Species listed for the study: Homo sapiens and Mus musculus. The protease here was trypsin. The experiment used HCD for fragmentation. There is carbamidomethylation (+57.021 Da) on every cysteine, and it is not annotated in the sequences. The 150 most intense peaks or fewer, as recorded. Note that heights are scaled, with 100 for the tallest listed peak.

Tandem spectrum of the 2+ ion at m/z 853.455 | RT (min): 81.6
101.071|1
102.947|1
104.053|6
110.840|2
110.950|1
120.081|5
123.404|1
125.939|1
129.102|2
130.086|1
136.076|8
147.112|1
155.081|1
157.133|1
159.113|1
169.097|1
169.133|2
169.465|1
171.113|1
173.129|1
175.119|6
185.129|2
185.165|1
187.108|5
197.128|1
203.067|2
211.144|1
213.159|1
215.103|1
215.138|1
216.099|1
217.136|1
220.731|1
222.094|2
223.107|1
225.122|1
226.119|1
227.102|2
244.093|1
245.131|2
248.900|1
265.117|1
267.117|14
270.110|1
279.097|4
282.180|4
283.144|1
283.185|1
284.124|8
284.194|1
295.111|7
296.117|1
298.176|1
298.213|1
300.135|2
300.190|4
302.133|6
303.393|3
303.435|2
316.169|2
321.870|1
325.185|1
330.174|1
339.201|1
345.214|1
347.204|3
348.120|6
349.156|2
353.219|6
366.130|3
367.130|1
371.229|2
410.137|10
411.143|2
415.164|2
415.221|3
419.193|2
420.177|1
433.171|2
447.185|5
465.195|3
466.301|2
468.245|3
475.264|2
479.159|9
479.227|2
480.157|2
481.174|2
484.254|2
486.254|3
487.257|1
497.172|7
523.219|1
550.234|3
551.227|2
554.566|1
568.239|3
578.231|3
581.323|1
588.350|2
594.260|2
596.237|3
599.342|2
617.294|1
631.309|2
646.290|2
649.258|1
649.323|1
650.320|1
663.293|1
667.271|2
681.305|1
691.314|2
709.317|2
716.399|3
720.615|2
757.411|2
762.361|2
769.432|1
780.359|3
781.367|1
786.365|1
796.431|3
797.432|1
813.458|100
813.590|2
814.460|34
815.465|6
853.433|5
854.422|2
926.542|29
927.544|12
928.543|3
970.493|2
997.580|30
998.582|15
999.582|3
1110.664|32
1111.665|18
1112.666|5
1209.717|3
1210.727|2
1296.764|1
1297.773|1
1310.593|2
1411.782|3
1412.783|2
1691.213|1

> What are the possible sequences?
1. MYDSVLALPGALQATR: confident

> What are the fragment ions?
- imm(Q), 101.071
- imm(M), 104.053
- imm(Y), 136.076
- int. PG, 155.081
- int. LA-CO, 157.133
- int. SV-CO, 159.113
- int. SV-H2O, 169.097
- y1, 175.119
- int. LA, 185.129
- int. VL-CO, 185.165
- int. SV, 187.108
- int. DS, 203.067
- int. LP, 211.144
- int. VL, 213.159
- int. PGA, 226.119
- a2, 267.117
- int. YD, 279.097
- int. ALP, 282.180
- int. ALP isotope, 283.185
- int. DSV-H2O, 284.124
- b2, 295.111
- b2 isotope, 296.117
- int. LAL, 298.213
- int. SVL, 300.190
- int. DSV, 302.133
- y3-NH3, 330.174
- int. ALPG, 339.201
- y3, 347.204
- int. YDS-H2O, 348.120
- int. YDS, 366.130
- int. YDS isotope, 367.130
- int. SVLA, 371.229
- b3, 410.137
- b3 isotope, 411.143
- int. DSVL, 415.221
- int. YDSV, 465.195
- y4, 475.264
- b4-H2O, 479.159
- b4, 497.172
- a5, 568.239
- b5-H2O, 578.231
- y5, 588.350
- b5, 596.237
- b6-H2O, 691.314
- b6, 709.317
- y7, 716.399
- b7, 780.359
- b7 isotope, 781.367
- y8-NH3, 796.431
- y8-NH3 isotope, 797.432
- y8, 813.458
- y8 isotope, 814.460
- y8 2nd isotope, 815.465
- y9, 926.542
- y9 isotope, 927.544
- y9 2nd isotope, 928.543
- y10, 997.580
- y10 isotope, 998.582
- y10 2nd isotope, 999.582
- y11, 1110.664
- y11 isotope, 1111.665
- y11 2nd isotope, 1112.666
- y12, 1209.717
- y12 isotope, 1210.727
- y13, 1296.764
- y13 isotope, 1297.773
- y14, 1411.782
- y14 isotope, 1412.783

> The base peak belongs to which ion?
m/z 813.458 is labelled y8, which refers to the last 8 residues (PGALQATR), charge 1+.

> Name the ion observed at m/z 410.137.
You are looking at b3 at m/z 410.137, which corresponds to the first 3 residues (MYD), charge 1+.

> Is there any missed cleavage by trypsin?
No site was missed.

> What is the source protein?
Claudin-7 (Cldn7, Q9Z261, Mus musculus), residues 66 to 81.